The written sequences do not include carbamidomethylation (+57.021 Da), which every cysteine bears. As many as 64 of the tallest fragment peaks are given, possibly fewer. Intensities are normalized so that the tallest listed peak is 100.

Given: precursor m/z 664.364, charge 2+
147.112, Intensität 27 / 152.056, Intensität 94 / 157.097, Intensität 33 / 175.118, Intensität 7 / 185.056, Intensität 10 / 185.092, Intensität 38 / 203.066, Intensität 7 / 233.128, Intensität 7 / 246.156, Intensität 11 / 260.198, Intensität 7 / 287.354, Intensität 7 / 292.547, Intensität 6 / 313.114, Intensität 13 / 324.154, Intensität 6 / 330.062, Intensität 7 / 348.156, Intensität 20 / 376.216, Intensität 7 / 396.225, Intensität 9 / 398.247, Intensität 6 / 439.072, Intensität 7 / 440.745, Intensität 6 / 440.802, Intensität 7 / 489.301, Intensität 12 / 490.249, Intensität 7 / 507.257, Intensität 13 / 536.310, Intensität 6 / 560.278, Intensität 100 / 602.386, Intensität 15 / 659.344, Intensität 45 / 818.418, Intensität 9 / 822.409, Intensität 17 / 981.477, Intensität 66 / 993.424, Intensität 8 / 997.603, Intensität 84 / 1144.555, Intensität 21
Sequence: DSQPANILLTQK
Match confidence: 0.99
Mods: none
Molecular formula: C57H98N16O20
Monoisotopic mass: 1326.7143 Da
Intensity explained: 25%
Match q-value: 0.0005
Protein's organism: Caenorhabditis elegans
Annotated peaks: y1 = 147.112 | y3 = 376.216 | y4 = 489.301 | y5 = 602.386 | y9 = 997.603 | b2 = 203.066 | b2-H2O = 185.056 | b3-H2O = 313.114 | internal PANI = 396.225

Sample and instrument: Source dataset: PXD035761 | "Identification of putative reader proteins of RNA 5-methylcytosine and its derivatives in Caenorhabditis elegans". Sample from Caenorhabditis elegans. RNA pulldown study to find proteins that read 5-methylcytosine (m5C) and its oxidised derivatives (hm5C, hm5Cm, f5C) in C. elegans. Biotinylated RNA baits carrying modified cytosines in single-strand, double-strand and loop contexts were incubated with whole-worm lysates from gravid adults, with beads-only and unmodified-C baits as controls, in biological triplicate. Sample details: material: whole worm lysate, RNA bait pulldown; time: gravid adult; medium: NGM plates with E. coli HB101. The protein sample was treated with trypsin for digestion. The measurements were made on Q Exactive. Peaks come from MaxQuant's processed lists, in which most multiply charged fragments are given as 1+.